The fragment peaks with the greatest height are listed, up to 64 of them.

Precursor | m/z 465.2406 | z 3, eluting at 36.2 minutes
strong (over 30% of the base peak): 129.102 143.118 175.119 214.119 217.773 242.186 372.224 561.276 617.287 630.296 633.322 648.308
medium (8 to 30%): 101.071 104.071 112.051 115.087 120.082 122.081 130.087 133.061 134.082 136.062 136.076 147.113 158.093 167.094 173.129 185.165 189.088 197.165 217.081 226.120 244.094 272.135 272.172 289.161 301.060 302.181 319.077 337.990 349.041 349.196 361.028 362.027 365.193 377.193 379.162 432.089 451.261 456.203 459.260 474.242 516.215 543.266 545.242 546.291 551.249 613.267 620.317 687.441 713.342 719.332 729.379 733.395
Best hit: (+57.02)-RYPSSISSSPQK 75% / something else 25%
Measured neutral mass: 1392.700 Da
Matched peaks:
* 561.276 = b(4)
* 129.102 = y(1)-18
* 633.322 = y(6)
* 648.308 = b(5)
* 372.224 = y(3)
* 630.296 = b(5)-18
* 147.113 = y(1)
* 365.193 = y(7)-17^2+
* 620.317 = a(5)
* 474.242 = b(3)
* 130.087 = y(1)-17
* 377.193 = b(2)
* 136.076 = immonium Y
* 101.071 = immonium Q
* 546.291 = y(5)
* 459.260 = y(4)
* 349.196 = a(2)
* 272.135 = b(4)-18^2+
* 543.266 = b(4)-18
* 729.379 = y(7)-17

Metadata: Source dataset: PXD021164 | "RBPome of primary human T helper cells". The biological source of the sample is Homo sapiens. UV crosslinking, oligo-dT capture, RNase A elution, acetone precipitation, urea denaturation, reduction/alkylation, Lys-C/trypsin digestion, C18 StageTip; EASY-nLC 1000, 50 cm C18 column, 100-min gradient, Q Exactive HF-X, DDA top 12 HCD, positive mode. Digestion: trypsin. The experiment used HCD for fragmentation.